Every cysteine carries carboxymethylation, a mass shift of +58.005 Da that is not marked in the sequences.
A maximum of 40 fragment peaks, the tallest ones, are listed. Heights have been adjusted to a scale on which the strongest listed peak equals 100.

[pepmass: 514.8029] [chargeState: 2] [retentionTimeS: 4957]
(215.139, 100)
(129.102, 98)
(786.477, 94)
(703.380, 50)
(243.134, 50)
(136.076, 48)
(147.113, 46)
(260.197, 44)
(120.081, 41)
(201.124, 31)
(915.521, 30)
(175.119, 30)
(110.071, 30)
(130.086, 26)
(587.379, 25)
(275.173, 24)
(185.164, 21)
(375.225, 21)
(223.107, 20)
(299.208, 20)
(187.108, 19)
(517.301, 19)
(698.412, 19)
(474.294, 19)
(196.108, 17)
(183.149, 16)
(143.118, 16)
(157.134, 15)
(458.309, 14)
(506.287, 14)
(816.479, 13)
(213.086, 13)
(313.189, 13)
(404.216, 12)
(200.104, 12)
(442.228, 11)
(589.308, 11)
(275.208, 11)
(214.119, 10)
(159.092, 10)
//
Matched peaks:
129.102: y1-H2O
130.086: y1-NH3
147.113: y1
200.104: AQ internal
215.139: a2
243.134: b2
260.197: y2
313.189: AQL internal
375.225: y3
442.228: b4
474.294: y4
506.287: p-NH3^2
587.379: y5
698.412: y6-NH3
786.477: y7
915.521: y8
ID: LEAQLVDLK - very high
Molecular formula: C46H81N11O15 | Theoretical neutral mass: 1027.5914 Da | Error: -0.1 ppm | Share of listed intensity explained: 55% | Cleavages seen: 7 of 8 | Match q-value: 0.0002 | Protein match: Golgi-associated PDZ and coiled-coil motif-containing protein (GOPC, Q9HD26) | Observed mass: 1027.591 Da | Order not fixed by the main ion series: A3-Q4

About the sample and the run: Sample: Homo sapiens. BioID proximity labelling in immortalized human podocytes with BirA-tagged RhoA, Rac1 and Cdc42 baits. Baits cover wild-type, nucleotide-free and constitutively active forms to map interactors of each nucleotide state. Recorded for this sample: material: immortalized podocytes, streptavidin pulldown; treatment: BioID bait Rac1; genotype: nucleotide-free mutant. Digestion protease: trypsin. Measurements were performed with Orbitrap Fusion as the instrument.